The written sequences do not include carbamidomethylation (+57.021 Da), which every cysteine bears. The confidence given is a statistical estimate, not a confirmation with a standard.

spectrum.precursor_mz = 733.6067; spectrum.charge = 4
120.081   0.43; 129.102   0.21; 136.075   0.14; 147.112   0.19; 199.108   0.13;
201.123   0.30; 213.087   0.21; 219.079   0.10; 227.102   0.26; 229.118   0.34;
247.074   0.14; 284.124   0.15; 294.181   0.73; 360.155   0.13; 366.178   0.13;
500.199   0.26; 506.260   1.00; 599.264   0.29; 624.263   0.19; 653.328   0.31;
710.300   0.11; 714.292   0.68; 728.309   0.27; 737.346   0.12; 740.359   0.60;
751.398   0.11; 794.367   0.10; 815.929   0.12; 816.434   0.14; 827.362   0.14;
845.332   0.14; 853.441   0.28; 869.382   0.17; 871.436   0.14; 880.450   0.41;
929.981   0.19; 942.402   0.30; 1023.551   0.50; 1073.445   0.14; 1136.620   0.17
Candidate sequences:
- IDPEGSEVDMVEEIDHIGIISFPDFK (prob. 99%)
PTMs: none
Molecular formula: C131H199N29O45S
Calculated monoisotopic mass: 2930.3896 Da
Precursor error: +2.8 ppm
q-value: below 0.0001
From protein: Complement C5 (C5, P01031)
Location: 164-189
Organism: Homo sapiens
Order not fixed by the main ion series: I1-D2, P3-S6, V8-D9, I14-H16, G18-I19, P23-D24
Explained peaks:
- 147.112: y1
- 294.181: y2
- 506.260: y4
- 653.328: y5
- 740.359: y6
- 853.441: y7
- 1023.551: y9
- 1136.620: y10
- 751.398: y13^2
- 815.929: y14^2
- 880.450: y15^2
- 929.981: y16^2
- 229.118: b2
- 599.264: b6
- 728.309: b7
- 942.402: b9
- 1073.445: b10
- 129.102: y1-H2O
- 871.436: y15-H2O^2
- 710.300: b7-H2O
- 201.123: a2
- 199.108: PE-CO internal
- 213.087: DP internal
- 219.079: DM-CO internal
- 227.102: PE internal
- 247.074: DM internal
- 284.124: PEG internal
- 360.155: MVE internal
- 366.178: IDH internal
- 500.199: PEGSE internal
- 120.081: imm F
- 816.434: y14^2 iso1

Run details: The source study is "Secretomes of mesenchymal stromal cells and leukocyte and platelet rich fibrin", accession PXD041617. The specimen is from Homo sapiens. The study compares the secreted proteome of human bone marrow mesenchymal stromal cells with that of leukocyte- and platelet-rich fibrin, an established growth-factor therapy, in the context of wound healing and regeneration. Conditioned media from three donors per group were analysed by label-free quantitative proteomics, with an additional pooled sample per group. Conditioned media (48 h supplement-free culture or L-PRF), 3 kDa ultrafiltration, BCA assay, 10 µg protein trypsin digested; 0.5 µg peptides on Ultimate 3000 nano-LC with Orbitrap Exploris 480, label-free quantitation. Sample conditions: material: L-PRF conditioned medium; extract: conditioned medium, 3 kDa ultrafiltration. Digest: trypsin. For these spectra the fragmentation method was HCD.